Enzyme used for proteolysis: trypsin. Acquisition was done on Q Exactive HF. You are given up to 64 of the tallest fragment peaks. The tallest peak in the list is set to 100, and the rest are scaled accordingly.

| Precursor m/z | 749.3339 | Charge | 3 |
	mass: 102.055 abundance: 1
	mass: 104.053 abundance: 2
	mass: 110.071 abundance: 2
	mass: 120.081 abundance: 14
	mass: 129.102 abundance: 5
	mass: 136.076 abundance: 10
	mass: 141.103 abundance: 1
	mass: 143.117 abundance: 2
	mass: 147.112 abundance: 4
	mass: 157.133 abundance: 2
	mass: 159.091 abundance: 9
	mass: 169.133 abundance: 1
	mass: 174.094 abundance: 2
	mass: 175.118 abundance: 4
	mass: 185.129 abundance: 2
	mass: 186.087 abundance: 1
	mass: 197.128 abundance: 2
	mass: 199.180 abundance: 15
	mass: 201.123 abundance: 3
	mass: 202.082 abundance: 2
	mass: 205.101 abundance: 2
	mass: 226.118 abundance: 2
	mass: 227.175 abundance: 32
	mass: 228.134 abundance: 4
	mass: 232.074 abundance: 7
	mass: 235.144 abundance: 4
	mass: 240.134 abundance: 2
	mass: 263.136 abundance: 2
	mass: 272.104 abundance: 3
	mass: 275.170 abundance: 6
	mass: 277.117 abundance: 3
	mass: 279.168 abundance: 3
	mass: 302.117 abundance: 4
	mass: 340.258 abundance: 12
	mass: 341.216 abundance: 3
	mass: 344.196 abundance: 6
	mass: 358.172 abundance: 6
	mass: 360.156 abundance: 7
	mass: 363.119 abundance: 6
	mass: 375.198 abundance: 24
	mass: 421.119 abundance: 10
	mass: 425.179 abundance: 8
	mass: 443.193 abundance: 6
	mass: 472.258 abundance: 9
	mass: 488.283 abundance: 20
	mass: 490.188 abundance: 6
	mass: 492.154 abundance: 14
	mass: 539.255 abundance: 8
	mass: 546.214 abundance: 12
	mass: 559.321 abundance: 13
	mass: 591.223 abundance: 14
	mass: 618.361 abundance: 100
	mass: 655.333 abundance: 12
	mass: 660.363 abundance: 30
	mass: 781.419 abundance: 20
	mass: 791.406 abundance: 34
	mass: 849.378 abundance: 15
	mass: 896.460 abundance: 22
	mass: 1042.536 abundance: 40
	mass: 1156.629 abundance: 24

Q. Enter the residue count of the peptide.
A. Residues: 19.

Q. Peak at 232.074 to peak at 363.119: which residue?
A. Difference 131.045, in line with methionine (M) (residue mass 131.040).

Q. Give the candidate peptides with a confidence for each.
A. AC(cam)MEVVSTWDEFMTAINNK [99%]

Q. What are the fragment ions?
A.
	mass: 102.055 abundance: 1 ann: E immonium
	mass: 104.053 abundance: 2 ann: M immonium
	mass: 110.071 abundance: 2 ann: n/a
	mass: 120.081 abundance: 14 ann: F immonium
	mass: 129.102 abundance: 5 ann: y1-H2O
	mass: 136.076 abundance: 10 ann: n/a
	mass: 141.103 abundance: 1 ann: n/a
	mass: 143.117 abundance: 2 ann: n/a
	mass: 147.112 abundance: 4 ann: y1
	mass: 157.133 abundance: 2 ann: n/a
	mass: 159.091 abundance: 9 ann: W immonium
	mass: 169.133 abundance: 1 ann: n/a
	mass: 174.094 abundance: 2 ann: n/a
	mass: 175.118 abundance: 4 ann: n/a
	mass: 185.129 abundance: 2 ann: n/a
	mass: 186.087 abundance: 1 ann: n/a
	mass: 197.128 abundance: 2 ann: n/a
	mass: 199.180 abundance: 15 ann: n/a
	mass: 201.123 abundance: 3 ann: n/a
	mass: 202.082 abundance: 2 ann: n/a
	mass: 205.101 abundance: 2 ann: n/a
	mass: 226.118 abundance: 2 ann: n/a
	mass: 227.175 abundance: 32 ann: n/a
	mass: 228.134 abundance: 4 ann: n/a
	mass: 232.074 abundance: 7 ann: b2
	mass: 235.144 abundance: 4 ann: n/a
	mass: 240.134 abundance: 2 ann: n/a
	mass: 263.136 abundance: 2 ann: n/a
	mass: 272.104 abundance: 3 ann: n/a
	mass: 275.170 abundance: 6 ann: n/a
	mass: 277.117 abundance: 3 ann: n/a
	mass: 279.168 abundance: 3 ann: n/a
	mass: 302.117 abundance: 4 ann: n/a
	mass: 340.258 abundance: 12 ann: n/a
	mass: 341.216 abundance: 3 ann: n/a
	mass: 344.196 abundance: 6 ann: n/a
	mass: 358.172 abundance: 6 ann: y3-NH3
	mass: 360.156 abundance: 7 ann: internal-MEV
	mass: 363.119 abundance: 6 ann: b3
	mass: 375.198 abundance: 24 ann: y3
	mass: 421.119 abundance: 10 ann: internal-C(cam)ME
	mass: 425.179 abundance: 8 ann: n/a
	mass: 443.193 abundance: 6 ann: n/a
	mass: 472.258 abundance: 9 ann: n/a
	mass: 488.283 abundance: 20 ann: y4
	mass: 490.188 abundance: 6 ann: n/a
	mass: 492.154 abundance: 14 ann: b4
	mass: 539.255 abundance: 8 ann: n/a
	mass: 546.214 abundance: 12 ann: n/a
	mass: 559.321 abundance: 13 ann: y5
	mass: 591.223 abundance: 14 ann: b5
	mass: 618.361 abundance: 100 ann: n/a
	mass: 655.333 abundance: 12 ann: n/a
	mass: 660.363 abundance: 30 ann: y6
	mass: 781.419 abundance: 20 ann: n/a
	mass: 791.406 abundance: 34 ann: y7
	mass: 849.378 abundance: 15 ann: n/a
	mass: 896.460 abundance: 22 ann: n/a
	mass: 1042.536 abundance: 40 ann: n/a
	mass: 1156.629 abundance: 24 ann: n/a
Probable second peptide in the scan: LLLLNFYPFVQK, charge 2, m/z 747.94; its peaks: b2 227.175, y2 275.170, b3 340.258, y5 618.361, y6 781.419, y8 1042.536